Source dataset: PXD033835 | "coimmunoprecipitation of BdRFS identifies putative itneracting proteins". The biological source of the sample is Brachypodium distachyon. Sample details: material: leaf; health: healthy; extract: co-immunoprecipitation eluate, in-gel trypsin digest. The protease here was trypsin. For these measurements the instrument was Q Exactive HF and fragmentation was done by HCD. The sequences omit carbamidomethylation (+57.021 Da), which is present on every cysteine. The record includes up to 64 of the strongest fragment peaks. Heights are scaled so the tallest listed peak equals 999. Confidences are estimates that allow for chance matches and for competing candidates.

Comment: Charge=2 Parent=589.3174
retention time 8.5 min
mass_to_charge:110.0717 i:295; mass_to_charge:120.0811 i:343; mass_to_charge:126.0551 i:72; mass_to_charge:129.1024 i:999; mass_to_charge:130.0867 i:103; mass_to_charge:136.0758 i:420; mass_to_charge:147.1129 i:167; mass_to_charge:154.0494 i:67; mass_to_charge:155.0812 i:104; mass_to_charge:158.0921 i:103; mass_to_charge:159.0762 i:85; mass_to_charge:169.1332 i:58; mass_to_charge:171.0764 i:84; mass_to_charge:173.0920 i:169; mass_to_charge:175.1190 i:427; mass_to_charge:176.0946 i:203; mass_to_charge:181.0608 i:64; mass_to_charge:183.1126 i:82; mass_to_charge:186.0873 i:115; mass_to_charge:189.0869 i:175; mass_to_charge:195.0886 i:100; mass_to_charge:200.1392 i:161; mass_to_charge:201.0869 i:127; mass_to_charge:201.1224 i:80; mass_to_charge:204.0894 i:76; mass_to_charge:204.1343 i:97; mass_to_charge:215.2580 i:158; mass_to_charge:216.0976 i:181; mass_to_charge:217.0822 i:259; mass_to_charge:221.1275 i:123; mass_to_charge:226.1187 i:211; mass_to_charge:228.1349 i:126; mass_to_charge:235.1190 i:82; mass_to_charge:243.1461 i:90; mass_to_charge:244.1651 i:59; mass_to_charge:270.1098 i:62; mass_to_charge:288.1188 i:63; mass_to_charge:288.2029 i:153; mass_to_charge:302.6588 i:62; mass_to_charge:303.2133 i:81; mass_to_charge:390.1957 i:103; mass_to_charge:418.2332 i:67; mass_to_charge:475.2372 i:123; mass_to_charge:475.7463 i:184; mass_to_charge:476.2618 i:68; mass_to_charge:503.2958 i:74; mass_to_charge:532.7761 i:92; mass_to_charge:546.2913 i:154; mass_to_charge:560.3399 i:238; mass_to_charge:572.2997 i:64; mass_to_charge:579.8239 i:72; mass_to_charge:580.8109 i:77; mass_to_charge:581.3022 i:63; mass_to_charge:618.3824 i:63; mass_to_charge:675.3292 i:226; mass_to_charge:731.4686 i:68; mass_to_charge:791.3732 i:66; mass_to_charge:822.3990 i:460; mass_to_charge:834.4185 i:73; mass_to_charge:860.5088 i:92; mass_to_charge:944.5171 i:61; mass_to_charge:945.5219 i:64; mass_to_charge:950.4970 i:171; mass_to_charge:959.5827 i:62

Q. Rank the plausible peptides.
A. INKFEEELR - high, 99%

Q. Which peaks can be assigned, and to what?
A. 120.0811 imm. F, 158.0921 y_1-NH3, 175.1190 y_1, 200.1392 a_2, 228.1349 b_2, 243.1461 b_4-H2O 2+, 288.2029 y_2, 475.7463 y_7 2+, 503.2958 b_4, 532.7761 y_8 2+, 546.2913 y_4, 580.8109 precursor-NH3 2+, 675.3292 y_5, 822.3990 y_6, 950.4970 y_7

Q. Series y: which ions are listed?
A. y1, y2, y4, y5, y6, y7 and y8.